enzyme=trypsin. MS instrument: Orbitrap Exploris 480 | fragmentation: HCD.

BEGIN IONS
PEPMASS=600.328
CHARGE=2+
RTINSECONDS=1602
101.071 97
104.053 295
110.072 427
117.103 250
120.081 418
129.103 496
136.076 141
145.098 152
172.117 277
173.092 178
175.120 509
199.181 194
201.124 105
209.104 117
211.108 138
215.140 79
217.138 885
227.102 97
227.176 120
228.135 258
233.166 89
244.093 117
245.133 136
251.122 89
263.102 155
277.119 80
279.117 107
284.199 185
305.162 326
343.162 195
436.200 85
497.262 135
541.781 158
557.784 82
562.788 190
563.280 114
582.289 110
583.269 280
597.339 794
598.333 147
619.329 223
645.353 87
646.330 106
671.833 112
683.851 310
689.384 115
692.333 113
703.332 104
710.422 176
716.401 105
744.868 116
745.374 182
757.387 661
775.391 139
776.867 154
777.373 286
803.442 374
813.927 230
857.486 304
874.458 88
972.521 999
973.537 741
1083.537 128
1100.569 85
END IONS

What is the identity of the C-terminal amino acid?
V (valine).

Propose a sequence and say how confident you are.
VQDFLPRPEV (prob. 0.99)

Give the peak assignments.
597.34 (y5) | 710.42 (y6) | 857.49 (y7) | 972.52 (y8) | 1100.57 (y9) | 228.14 (b2) | 343.16 (b3) | 541.78 (b9^2+) | 1083.54 (y9-NH3) | 211.11 (b2-NH3) | 101.07 (imm(Q)) | 120.08 (imm(F))